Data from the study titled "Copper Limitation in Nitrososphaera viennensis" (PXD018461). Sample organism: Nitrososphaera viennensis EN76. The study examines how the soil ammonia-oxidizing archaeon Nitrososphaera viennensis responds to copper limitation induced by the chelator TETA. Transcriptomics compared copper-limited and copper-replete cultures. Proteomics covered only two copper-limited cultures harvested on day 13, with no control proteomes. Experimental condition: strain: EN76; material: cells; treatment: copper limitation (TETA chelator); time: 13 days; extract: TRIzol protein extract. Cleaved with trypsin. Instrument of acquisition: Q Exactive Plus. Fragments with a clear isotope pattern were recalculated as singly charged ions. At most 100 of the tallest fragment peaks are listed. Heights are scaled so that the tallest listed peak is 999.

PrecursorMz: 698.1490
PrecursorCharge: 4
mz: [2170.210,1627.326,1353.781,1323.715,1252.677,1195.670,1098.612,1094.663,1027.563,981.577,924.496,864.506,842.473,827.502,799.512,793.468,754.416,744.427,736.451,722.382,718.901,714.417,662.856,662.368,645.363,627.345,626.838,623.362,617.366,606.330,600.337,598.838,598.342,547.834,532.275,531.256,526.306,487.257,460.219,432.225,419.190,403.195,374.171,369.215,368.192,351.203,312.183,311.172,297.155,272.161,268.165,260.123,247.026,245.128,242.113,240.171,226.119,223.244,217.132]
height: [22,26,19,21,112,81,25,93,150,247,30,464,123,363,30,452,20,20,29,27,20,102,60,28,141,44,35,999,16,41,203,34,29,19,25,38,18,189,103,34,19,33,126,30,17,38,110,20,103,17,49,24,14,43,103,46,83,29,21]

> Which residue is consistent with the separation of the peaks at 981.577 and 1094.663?
gap=113.086; residue=leucine or isoleucine (L/I); residue mass=113.084

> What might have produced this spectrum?
1) KVPFEIIPGITSAIAGPAYAGIPLTHR (very strong)

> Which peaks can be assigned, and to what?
{"PF-CO internal": 217.132, "AGP internal": 226.119, "TSA-H2O internal": 242.113, "PF internal": 245.128, "TSA internal": 260.123, "IPG internal": 268.165, "GIT internal": 272.161, "AGPA internal": 297.155, "y2": 312.183, "PGIT internal": 369.215, "PFE internal": 374.171, "PAYA internal": 403.195, "PAYAG internal": 460.219, "PFEI internal": 487.257, "y4": 526.306, "b10²⁺": 547.834, "y11²⁺": 598.342, "y11²⁺ 13C": 598.838, "PFEII internal": 600.337, "y5-NH3": 606.330, "y5": 623.362, "y12²⁺": 626.838, "y12²⁺ 13C": 627.345, "y13²⁺": 662.368, "b6": 714.417, "y14²⁺": 718.901, "y6": 736.451, "y15²⁺": 754.416, "y7": 793.468, "a7": 799.512, "b7": 827.502, "y8": 864.506, "y19-H2O²⁺": 924.496, "b9": 981.577, "y9": 1027.563, "b10": 1094.663, "y10": 1098.612, "y11": 1195.670, "y12": 1252.677, "y13": 1323.715, "b13": 1353.781}